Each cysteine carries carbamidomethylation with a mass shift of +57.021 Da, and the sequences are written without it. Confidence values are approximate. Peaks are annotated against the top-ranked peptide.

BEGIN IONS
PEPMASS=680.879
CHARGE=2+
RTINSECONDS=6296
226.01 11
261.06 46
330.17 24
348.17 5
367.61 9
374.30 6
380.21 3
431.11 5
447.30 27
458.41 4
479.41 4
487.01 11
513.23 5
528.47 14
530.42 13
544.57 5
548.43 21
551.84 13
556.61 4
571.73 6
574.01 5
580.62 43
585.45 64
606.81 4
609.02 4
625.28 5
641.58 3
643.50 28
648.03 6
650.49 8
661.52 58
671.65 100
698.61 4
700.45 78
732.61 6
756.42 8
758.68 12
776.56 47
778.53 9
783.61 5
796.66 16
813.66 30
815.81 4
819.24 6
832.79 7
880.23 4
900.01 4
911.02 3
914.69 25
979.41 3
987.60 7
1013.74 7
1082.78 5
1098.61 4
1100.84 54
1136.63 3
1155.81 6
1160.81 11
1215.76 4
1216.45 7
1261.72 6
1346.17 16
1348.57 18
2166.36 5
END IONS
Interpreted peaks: b3-H2O+ 330.17 | b3+ 348.17 | y3+ 374.30 | b4+ 447.30 | y5+ 528.47 | b5-H2O+ 530.42 | b5+ 548.43 | y6+ 585.45 | b6-H2O+ 643.50 | b6+ 661.52 | precursor-H2O++ 671.65 | y7+ 700.45 | b7-H2O+ 758.68 | b7+ 776.56 | y8-NH3+ 796.66 | y8+ 813.66 | y9+ 914.69 | b10+ 987.60 | y10+ 1013.74 | b11-H2O+ 1082.78 | b11+ 1100.84 | y11+ 1160.81 | y12+ 1261.72
Candidate peptides: {"VTFVTIDGPGINK": "99%"}
Calculated monoisotopic mass: 1359.7398 Da
Explained intensity: 67%
Bond coverage: 10 of 12
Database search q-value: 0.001
Protein match: TRAP transporter, receptor protein (dnl_17890, A0A975B666)
Protein positions: 218-230
Taxon: Desulfonema limicola

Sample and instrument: Taxon: Desulfonema limicola str. Jadebusen. Recorded for this sample: strain: Jadebusen; material: cells; extract: whole-cell urea/thiourea lysate, tryptic in-solution digest (shotgun). Digestion enzyme: trypsin. Spectra from Bruker Daltonics amaZon series. MS2 resolution: low (0.5 m/z tolerance).